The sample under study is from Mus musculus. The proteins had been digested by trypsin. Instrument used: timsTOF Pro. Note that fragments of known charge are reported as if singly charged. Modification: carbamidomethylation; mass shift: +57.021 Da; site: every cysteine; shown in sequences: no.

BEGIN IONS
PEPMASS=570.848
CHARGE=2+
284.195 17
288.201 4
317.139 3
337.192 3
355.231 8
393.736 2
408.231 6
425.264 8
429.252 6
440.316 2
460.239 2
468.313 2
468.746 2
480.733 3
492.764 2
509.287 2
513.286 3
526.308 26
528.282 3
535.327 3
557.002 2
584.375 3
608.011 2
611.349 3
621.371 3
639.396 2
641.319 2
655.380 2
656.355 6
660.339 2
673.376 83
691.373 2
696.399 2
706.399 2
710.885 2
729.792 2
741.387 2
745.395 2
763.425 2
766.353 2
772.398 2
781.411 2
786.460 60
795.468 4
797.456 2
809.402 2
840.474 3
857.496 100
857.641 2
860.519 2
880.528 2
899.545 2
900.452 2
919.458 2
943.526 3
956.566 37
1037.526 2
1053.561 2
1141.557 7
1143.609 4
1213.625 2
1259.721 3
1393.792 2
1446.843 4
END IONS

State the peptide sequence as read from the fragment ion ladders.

The precursor, m/z 570.848 with charge state 2+, has neutral mass 1139.681 Da.

y ladder, starting at 19.018 for water plus a proton, read from the C-terminus:
y2 288.201: +269.183 = a mass that would fit L/I + R
y3 425.264: +137.063 = H
y4 526.308: +101.044 = T
y5 673.376: +147.068 = F
y6 786.460: +113.084 = L/I
y7 857.496: +71.036 = A
y8 956.566: +99.070 = V
Whole peptide (MH+) minus the last y ion: 184.12 = a mass that would fit A + L/I

b series | from N-terminus | start H+ (1.007):
b? 284.195: +283.188 = residues left unassigned
b? 355.231: +71.036 = A
b? 468.313: +113.082 = L/I

Reading, N- to C-terminus: [184.12 Da]VALFTH[269.183 Da] (unresolved stretches are given as masses). L stands for leucine or isoleucine, which have the same mass.

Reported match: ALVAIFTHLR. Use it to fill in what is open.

The gap of 184.12 is AL, calculated 184.121.
The gap of 269.183 is LR, calculated 269.185.
The peptide's calculated mass is 1139.682 Da.

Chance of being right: 0.99
Fragment annotation:
- 284.195: b3
- 288.201: y2
- 337.192: y5^2
- 355.231: b4
- 393.736: y6^2
- 408.231: y3-17
- 425.264: y3
- 429.252: y7^2
- 468.313: b5
- 509.287: y4-17
- 526.308: y4
- 535.327: y9^2
- 656.355: y5-17
- 673.376: y5
- 786.460: y6
- 840.474: y7-17
- 857.496: y7
- 956.566: y8